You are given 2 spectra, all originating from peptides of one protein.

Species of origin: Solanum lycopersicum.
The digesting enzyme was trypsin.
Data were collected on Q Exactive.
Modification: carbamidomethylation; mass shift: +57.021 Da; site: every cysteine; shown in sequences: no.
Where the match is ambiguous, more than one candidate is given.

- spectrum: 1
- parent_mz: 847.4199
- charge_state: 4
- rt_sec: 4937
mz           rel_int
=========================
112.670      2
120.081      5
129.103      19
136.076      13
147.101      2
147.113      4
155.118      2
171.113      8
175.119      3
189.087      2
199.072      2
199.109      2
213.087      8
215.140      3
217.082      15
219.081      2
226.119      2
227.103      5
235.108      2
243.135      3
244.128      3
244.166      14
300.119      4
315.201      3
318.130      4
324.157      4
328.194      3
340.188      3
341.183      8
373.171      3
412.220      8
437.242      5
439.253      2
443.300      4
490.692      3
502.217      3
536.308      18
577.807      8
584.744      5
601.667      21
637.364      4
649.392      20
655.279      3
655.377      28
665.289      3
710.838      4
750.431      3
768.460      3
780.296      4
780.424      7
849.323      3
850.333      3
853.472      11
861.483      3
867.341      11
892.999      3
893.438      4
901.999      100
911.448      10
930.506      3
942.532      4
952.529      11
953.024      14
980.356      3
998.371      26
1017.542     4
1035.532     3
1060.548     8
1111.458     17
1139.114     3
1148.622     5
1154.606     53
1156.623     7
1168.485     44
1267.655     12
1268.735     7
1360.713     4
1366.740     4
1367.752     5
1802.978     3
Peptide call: KDEEYDSMLGVSETPPELVLPDSSLPDKAPK
ID confidence: 99%
Next best: nothing close
Fragment annotation:
147.11 → y(1)
244.17 → y(2)
315.20 → y(3)
443.30 → y(4)
655.38 → y(6)
328.19 → y(6)++
768.46 → y(7)
942.53 → y(9)
1154.61 → y(11)
577.81 → y(11)++
1366.74 → y(13)
853.47 → y(16)++
1802.98 → y(17)
902.00 → y(17)++
601.67 → y(17)+++
952.53 → y(18)++
1060.55 → y(20)++
244.13 → b(2)
373.17 → b(3)
502.22 → b(4)
665.29 → b(5)
780.30 → b(6)
867.34 → b(7)
998.37 → b(8)
1111.46 → b(9)
1168.49 → b(10)
584.74 → b(10)++
129.10 → y(1)-H2O
637.36 → y(6)-H2O
893.00 → y(17)-H2O++
226.12 → b(2)-H2O
227.10 → b(2)-NH3
849.32 → b(7)-H2O
980.36 → b(8)-H2O
490.69 → b(8)-H2O++
171.11 → internal LG
189.09 → internal SE-CO
199.07 → internal SE-H2O
199.11 → internal TP
213.09 → internal PD
215.14 → internal EL-CO
217.08 → internal SE
219.08 → internal SM
243.14 → internal EL
300.12 → internal PDS
318.13 → internal SET
324.16 → internal PPE
340.19 → internal PEL
341.18 → internal PDK
412.22 → internal PDKA
437.24 → internal PPEL
439.25 → internal PELV
536.31 → internal PPELV
649.39 → internal PPELVL
136.08 → imm(Y)
850.33 → b(7)-H2O iso1
953.02 → y(18)++ iso1
1367.75 → y(13) iso1

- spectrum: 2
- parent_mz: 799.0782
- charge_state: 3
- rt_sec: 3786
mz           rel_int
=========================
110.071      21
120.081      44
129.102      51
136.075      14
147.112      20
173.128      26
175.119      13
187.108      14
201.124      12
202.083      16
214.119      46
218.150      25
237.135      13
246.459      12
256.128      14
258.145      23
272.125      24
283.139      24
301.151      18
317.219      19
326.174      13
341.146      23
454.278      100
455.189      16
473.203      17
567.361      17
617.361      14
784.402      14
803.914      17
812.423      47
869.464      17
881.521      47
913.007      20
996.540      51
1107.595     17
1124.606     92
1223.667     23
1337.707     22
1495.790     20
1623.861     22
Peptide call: GDVNSVSIGAGTNVQDNSLIHVAK
ID confidence: 99%
Next best: nothing close
Fragment annotation:
147.11 → y(1)
218.15 → y(2)
317.22 → y(3)
454.28 → y(4)
567.36 → y(5)
881.52 → y(8)
996.54 → y(9)
1124.61 → y(10)
1223.67 → y(11)
1337.71 → y(12)
1495.79 → y(14)
1623.86 → y(16)
812.42 → y(16)++
272.13 → b(3)
473.20 → b(5)
129.10 → y(1)-H2O
201.12 → y(2)-NH3
1107.60 → y(10)-NH3
803.91 → y(16)-NH3++
455.19 → b(5)-H2O
187.11 → internal SV
202.08 → internal NS
214.12 → internal VN
237.14 → internal HV
258.15 → internal SIG
283.14 → internal VNS-H2O
301.15 → internal VNS
110.07 → imm(H)

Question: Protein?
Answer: Uncharacterized protein (LOC101264478, A0A3Q7F9J2).

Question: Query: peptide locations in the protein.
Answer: GDVNSVSIGAGTNVQDNSLIHVAK (87-110), KDEEYDSMLGVSETPPELVLPDSSLPDKAPK (238-268).

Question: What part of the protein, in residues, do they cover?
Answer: A total of 55 of 270 residues (20%).